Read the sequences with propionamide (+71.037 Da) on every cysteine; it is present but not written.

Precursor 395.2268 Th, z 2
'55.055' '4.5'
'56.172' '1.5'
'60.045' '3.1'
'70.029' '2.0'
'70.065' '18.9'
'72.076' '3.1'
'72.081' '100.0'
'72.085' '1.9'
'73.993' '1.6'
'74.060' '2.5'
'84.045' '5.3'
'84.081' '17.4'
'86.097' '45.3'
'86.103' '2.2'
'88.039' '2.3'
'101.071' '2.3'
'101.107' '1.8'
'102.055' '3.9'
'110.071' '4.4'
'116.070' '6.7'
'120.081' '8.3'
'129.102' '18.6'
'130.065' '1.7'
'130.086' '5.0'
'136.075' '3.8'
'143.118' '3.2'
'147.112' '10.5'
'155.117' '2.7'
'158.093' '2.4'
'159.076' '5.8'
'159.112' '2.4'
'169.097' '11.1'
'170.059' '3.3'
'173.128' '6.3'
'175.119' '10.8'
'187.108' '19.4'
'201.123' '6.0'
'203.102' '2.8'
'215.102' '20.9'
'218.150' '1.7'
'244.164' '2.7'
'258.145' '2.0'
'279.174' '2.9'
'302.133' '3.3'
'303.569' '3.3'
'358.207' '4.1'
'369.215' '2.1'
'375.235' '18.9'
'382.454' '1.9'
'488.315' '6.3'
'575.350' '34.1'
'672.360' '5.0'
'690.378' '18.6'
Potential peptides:
1. VDSISIR [firm, 99%]
Mods: none
Molecular formula: C33H60N10O12
Precursor error: -0.2 ppm
From protein: Peptide-N(4)-(N-acetyl-beta-glucosaminyl)asparagine amidase (NGLY1, E1BKB2)
Residues: 567-573
Protein's organism: Bos taurus
Observed mass: 788.439 Da
Order taken from the database: S5-I6
Peak annotations: 72.081 is Imm-V; 86.097 is Imm-L/I; 575.350 is y5; 215.102 is b2; 187.108 is a2; 375.235 is y3; 690.378 is y6; 175.119 is y1; 173.128 is internal-SI-CO; 488.315 is y4; 201.123 is internal-SI; 672.360 is y6-H2O; 358.207 is y3-NH3; 302.133 is b3; 60.045 is Imm-S; 279.174 is y5-H2O++; 158.093 is y1-NH3; 88.039 is Imm-D

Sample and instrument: This one is from Bos taurus. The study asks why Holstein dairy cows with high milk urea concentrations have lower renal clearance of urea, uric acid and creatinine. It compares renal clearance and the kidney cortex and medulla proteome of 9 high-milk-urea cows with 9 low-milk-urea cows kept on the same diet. Sample details: strain: German Holstein; material: kidney cortex and medulla; medium: total mixed ration, 15% crude protein. enzyme=trypsin. Acquisition was done on Q Exactive HF.